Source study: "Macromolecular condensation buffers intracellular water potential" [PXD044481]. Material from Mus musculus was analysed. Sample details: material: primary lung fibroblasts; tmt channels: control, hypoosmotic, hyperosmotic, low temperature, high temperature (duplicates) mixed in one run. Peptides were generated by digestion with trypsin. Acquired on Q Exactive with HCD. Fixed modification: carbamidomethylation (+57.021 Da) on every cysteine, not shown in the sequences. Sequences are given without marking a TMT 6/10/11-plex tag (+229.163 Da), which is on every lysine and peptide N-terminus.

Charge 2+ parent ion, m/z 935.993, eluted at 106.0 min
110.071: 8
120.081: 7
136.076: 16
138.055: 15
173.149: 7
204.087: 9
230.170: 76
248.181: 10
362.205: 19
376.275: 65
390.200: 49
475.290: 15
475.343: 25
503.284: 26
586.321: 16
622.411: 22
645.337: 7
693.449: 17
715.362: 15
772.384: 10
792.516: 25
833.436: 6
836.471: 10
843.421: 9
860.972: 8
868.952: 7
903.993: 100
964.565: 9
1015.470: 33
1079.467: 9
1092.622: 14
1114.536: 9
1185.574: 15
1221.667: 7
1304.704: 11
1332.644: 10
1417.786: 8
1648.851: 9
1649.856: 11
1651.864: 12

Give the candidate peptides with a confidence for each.
CLM[Oxidation]EGAGDVAFVK
Posterior probability: 0.99
Could also be: none

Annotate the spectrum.
120.081 -> imm(F); 230.170 -> intact tag; 362.205 -> a1; 376.275 -> y1; 390.200 -> b1; 475.290 -> a2; 475.343 -> y2; 503.284 -> b2; 586.321 -> b3-CH4SO; 622.411 -> y3; 693.449 -> y4; 715.362 -> b4-CH4SO; 772.384 -> b5-CH4SO; 792.516 -> y5; 843.421 -> b6-CH4SO; 903.993 -> precursor-CH4SO(2+); 964.565 -> y7; 1015.470 -> b8-CH4SO; 1079.467 -> b8; 1092.622 -> y9; 1114.536 -> b9-CH4SO; 1185.574 -> b10-CH4SO; 1221.667 -> y10; 1304.704 -> y11-CH4SO; 1332.644 -> b11-CH4SO; 1417.786 -> y12-CH4SO

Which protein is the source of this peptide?
Serotransferrin (TF, Q29443, Bos taurus), residues 217 to 229.

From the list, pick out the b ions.
b1, b2 and b8.

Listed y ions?
y1, y2, y3, y4, y5, y7, y9 and y10.

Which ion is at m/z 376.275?
The ion y1 gives the peak at m/z 376.275; it corresponds to the last residue (K), charge 1+.